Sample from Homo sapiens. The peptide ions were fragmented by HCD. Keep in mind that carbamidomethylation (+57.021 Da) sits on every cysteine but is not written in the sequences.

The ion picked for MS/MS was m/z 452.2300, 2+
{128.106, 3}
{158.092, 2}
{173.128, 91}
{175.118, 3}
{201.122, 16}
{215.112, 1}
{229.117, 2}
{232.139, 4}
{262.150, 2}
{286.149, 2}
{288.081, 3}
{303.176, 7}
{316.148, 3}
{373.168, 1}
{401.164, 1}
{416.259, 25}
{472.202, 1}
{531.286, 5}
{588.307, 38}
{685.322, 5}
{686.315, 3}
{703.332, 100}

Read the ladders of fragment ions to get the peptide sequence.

A precursor at m/z 452.2300 with charge 2+ means a neutral mass of 902.445 Da.

Beginning at water plus a proton (19.018), read the y ions from the C-terminus:
y1 175.118: +156.100 = R
y2 232.139: +57.021 = G
y3 303.176: +71.037 = A
y4 416.259: +113.083 = L/I
y5 531.286: +115.027 = D
y6 588.307: +57.021 = G
y7 703.332: +115.025 = D
Mass difference, last y ion to MH+: 200.12 = a gap that could be L/I + S, or T + V

b ions: N-terminus first, starting mass one proton (1.007):
b2 201.122: +200.115 = a gap that could be L/I + S, or T + V
b3 316.148: +115.026 = D
b4 373.168: +57.020 = G

Sequence with mass gaps: (200.115 Da)DGDLAGR. Mass does not tell L from I, so L stands for either.

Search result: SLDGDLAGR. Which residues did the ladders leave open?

The gap of 200.115 is SL, calculated 200.116.
The whole peptide comes to 902.446 Da, against 902.445 measured.

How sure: 99%
What each peak is: y7+ 703.332 | a2+ 173.128 | y6+ 588.307 | y4+ 416.259 | b2+ 201.122 | y3+ 303.176 | y7-H2O+ 685.322 | y5+ 531.286 | y2+ 232.139 | int(DGD) 288.081 | y1+ 175.118 | b3+ 316.148 | y3-NH3+ 286.149 | int(LD) 229.117 | y1-NH3+ 158.092 | int(LDGD) 401.164 | y2-NH3+ 215.112 | b4+ 373.168